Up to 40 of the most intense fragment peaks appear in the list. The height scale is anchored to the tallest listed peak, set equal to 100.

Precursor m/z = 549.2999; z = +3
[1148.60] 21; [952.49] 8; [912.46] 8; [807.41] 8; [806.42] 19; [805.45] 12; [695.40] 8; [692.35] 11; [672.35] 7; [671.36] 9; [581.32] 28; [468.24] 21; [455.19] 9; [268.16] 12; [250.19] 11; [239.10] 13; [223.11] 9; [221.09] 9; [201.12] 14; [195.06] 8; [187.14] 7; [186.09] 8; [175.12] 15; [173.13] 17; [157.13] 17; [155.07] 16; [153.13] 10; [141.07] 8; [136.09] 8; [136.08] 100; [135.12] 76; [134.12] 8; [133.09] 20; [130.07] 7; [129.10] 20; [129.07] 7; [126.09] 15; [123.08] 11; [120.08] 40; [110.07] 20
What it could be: {"YSLK[Label:13C(6)]PNDQILAEDK[Label:13C(6)]": 0.90}
Modifications: a heavy SILAC label on K4 and a heavy SILAC label on K14
Elemental formula: C60[13C]12H116N18O25
Calculated monoisotopic mass: 1644.8762 Da
Cleavages seen: 6 of 13
Protein: Adenosine kinase (Adk, P55264)
Protein positions: 47-60
Organism: Mus musculus
Observed mass: 1644.878 Da
Explained peaks: y1 +K[Label:13C(6)] 153.13; y2 +D 268.16; y4 +AE 468.24; y5 +L 581.32; y10 1148.60; b8 952.49; y1-H2O 135.12; y7-NH3 805.45; b7-H2O 806.42; b7-NH3 807.41; a2 223.11; internal PNDQ 455.19; Y immonium 136.08

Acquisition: Species of origin: Mus musculus. Experimental condition: material: liver; genotype: Acsf3 knockdown (sh-Acsf3); time: 21 hour; extract: anti-malonyl-lysine antibody enrichment; spike-in: heavy SILAC liver reference mix. For digestion, trypsin was used. Instrument = Orbitrap Exploris 480; fragmentation = HCD.